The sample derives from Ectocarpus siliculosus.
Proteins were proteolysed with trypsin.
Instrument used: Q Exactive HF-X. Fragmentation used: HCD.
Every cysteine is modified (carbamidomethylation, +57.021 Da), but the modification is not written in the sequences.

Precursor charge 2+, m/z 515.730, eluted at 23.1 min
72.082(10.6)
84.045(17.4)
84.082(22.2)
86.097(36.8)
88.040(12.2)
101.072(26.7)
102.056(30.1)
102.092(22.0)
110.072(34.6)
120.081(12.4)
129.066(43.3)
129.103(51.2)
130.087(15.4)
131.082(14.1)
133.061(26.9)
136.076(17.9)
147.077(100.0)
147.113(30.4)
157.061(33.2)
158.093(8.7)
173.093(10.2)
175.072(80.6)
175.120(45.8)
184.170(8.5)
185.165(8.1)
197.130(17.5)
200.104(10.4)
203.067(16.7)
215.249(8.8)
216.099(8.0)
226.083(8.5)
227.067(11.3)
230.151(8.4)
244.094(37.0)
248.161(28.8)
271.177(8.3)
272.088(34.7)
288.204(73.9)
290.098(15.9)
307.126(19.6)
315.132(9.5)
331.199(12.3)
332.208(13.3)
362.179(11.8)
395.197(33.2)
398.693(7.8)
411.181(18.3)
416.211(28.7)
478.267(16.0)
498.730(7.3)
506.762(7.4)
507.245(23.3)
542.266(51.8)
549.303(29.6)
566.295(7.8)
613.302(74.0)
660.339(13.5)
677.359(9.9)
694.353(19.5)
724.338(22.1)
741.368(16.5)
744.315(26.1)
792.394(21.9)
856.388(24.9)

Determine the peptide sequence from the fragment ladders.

With m/z 515.730 and charge 2+, the precursor has a neutral mass of 1029.445 Da.

Starting from water plus a proton (19.018), the y series reads from the C-terminus:
y1 147.113: +128.095 = K
y2 248.161: +101.048 = T
y3 395.197: +147.036 = M(+15.99)
y4 542.266: +147.069 = F
y5 613.302: +71.036 = A
y6 741.368: +128.066 = Q
y7 856.388: +115.020 = D
Last y ion to whole peptide (MH+): 174.06 = tentatively S + S

Stepping through the b ions from the N-terminus, beginning from a proton (1.007):
b2 175.072: +174.065 = tentatively S + S
b3 290.098: +115.026 = D

From these steps alone: (174.065 Da)DQAFM(+15.99)TK.

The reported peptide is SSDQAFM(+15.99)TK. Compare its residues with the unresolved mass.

174.065 Da is SS, whose residues add up to 174.064.
Calculated mass 1029.444 Da; observed 1029.445 Da.

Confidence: confident, 99%
Identified fragments: 84.045 immonium Q-NH3, 84.082 immonium K-NH3, 88.040 immonium D, 101.072 immonium Q, 120.081 immonium F, 129.103 y1-H2O, 130.087 y1-NH3, 147.077 a2, 147.113 y1, 157.061 b2-H2O, 175.072 b2, 230.151 y2-H2O, 248.161 y2, 272.088 b3-H2O, 290.098 b3, 315.132 DQA internal, 331.199 y3-CH4SO, 362.179 y6-H2O++, 395.197 y3, 478.267 y4-CH4SO, 542.266 y4, 549.303 y5-CH4SO, 613.302 y5, 677.359 y6-CH4SO, 724.338 y6-NH3, 741.368 y6, 792.394 y7-CH4SO, 856.388 y7